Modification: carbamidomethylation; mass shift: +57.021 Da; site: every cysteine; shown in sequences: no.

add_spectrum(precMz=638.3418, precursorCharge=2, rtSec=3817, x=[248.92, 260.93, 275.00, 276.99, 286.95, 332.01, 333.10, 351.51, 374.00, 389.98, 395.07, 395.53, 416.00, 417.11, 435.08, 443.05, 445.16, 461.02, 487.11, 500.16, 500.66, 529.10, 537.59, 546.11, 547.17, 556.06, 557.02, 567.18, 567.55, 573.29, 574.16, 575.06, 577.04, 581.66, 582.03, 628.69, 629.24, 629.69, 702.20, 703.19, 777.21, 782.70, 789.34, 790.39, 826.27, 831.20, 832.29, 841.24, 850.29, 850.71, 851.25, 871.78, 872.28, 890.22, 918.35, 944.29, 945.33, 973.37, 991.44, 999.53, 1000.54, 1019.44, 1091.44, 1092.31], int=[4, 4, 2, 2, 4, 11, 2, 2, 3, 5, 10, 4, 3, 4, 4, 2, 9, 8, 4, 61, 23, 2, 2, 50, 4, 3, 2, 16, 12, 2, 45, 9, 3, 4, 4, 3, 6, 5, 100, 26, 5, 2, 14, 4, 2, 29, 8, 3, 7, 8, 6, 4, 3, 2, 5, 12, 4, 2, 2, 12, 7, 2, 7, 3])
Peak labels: 275.00 is y3 +GAK, 435.08 is y4 +C, 702.20 is y7 +PGL, 831.20 is y8 +E, 944.29 is y9 +L, 1091.44 is y10 +F, 546.11 is y10++, 332.01 is b3 +AIF, 445.16 is b4 +L, 574.16 is b5 +E, 841.24 is b8 +PGL, 629.24 is parent-H2O++, 575.06 is b5 13C, 703.19 is y7 13C, 832.29 is y8 13C, 945.33 is y9 13C, 1092.31 is y10 13C
Best candidate: AIFLEPGLCGAK (confidence 99%)
Modifications: only the fixed ones | Share of listed intensity explained: 53% | Backbone bonds with an ion: 6 of 11 | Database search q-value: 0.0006 | Measured neutral mass: 1274.669 Da | Residues the ladder does not order: A1-I2, P6-L8, G10-K12

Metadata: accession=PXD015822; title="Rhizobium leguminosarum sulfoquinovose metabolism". Species of origin: Rhizobium cf. leguminosarum. Experimental condition: material: whole cell lysate; treatment: sulfoquinovose. Proteins were digested with trypsin. The measurements used LTQ Orbitrap Elite as the mass spectrometer and CID for fragmentation. The fragment scans are low resolution (about ±0.5 m/z).